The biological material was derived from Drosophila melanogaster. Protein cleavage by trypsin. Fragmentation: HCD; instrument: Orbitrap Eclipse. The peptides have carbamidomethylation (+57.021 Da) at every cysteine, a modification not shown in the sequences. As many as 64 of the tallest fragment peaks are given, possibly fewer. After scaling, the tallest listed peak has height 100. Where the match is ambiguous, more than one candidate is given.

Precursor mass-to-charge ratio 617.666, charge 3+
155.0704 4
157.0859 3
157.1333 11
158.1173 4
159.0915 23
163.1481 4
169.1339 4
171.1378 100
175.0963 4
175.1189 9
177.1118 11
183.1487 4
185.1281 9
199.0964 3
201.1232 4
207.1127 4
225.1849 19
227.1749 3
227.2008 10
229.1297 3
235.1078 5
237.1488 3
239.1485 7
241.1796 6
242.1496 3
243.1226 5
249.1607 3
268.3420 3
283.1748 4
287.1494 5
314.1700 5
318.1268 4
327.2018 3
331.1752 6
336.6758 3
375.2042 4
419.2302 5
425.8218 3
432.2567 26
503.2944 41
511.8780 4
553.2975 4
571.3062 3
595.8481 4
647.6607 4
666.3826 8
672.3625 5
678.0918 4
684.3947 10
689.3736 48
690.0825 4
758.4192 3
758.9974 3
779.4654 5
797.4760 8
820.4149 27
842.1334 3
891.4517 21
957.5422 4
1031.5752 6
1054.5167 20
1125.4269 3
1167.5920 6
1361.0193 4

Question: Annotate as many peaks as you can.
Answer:
- y1 +R, 175.1189
- y4 +SVA, 432.2567
- y5 +A, 503.2944
- y6 +W, 689.3736
- y7 +M, 820.4149
- y8 +A, 891.4517
- y9 +Y, 1054.5167
- y10 +I, 1167.5920
- b2 +LA, 185.1281
- b3 +E, 314.1700
- b6 +VGT, 571.3062
- b7 +L, 684.3947
- b8 +I, 797.4760
- b10 +YA, 1031.5752
- y2-NH3, 229.1297
- y6-NH3++, 336.6758
- b6-H2O, 553.2975
- b7-H2O, 666.3826
- b8-H2O, 779.4654
- a2, 157.1333
- int YA-CO, 207.1127
- int LI, 227.1749
- int YA, 235.1078
- int MW, 318.1268
- W immonium, 159.0915

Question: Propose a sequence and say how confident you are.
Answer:
- LAEVGTLIYAMWASVAR	almost certain

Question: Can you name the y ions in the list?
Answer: y1, y4, y5, y6, y7, y8, y9 and y10.

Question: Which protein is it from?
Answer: Complex I assembly factor Egm, mitochondrial (Egm, Q5U117), residues 551 to 567.

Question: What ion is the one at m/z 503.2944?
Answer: It is y5 at m/z 503.2944: the last 5 residues (ASVAR), charge 1+.

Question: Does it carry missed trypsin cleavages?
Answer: No, none.